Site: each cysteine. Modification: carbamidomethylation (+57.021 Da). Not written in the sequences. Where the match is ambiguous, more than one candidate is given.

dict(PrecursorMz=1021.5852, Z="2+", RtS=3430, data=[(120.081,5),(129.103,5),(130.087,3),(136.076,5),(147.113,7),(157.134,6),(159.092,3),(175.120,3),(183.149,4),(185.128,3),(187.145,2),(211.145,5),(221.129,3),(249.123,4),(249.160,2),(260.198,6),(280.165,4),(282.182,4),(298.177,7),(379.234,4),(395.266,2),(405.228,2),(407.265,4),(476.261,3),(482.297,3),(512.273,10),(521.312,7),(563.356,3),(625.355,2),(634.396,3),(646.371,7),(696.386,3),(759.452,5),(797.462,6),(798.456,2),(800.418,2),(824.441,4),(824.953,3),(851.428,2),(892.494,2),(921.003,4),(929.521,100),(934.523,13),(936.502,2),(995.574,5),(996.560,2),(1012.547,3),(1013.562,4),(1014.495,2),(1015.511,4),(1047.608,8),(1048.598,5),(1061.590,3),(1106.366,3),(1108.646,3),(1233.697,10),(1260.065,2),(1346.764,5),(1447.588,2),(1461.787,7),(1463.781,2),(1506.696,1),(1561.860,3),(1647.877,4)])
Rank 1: AIPLSVDLWIHYINFLK
Match confidence: confident, 99%
PTMs: none
Mass error: +7.7 ppm
Share of listed intensity explained: 78%
Bond coverage: 15 of 16
Source protein: Pre-mRNA-processing factor 39 (PRPF39, Q86UA1)
Protein's organism: Homo sapiens
Neutral mass: 2041.156 Da
Order taken from the database: A1-I2
Peak identities: imm F 120.081; y1-18 129.103; y1-17 130.087; imm Y 136.076; y1 147.113; a2 157.134; imm W 159.092; int(IP-28) 183.149; b2 185.128; int(IP) 211.145; y2 260.198; int(PLS-18) 280.165; b3 282.182; int(PLS) 298.177; b4 395.266; y3 407.265; b5 482.297; int(PLSVD) 512.273; y4 521.312; b6-18 563.356; int(PLSVDL) 625.355; y5 634.396; b7 696.386; y6 797.462; y13^2 824.441; y15-17^2 921.003; y15^2 929.521; y7 934.523; b9 995.574; y8 1047.608; b10 1108.646; y9 1233.697; y10 1346.764; y11 1461.787; y13 1647.877

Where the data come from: The sample derives from Homo sapiens. Method used for fragmentation: HCD.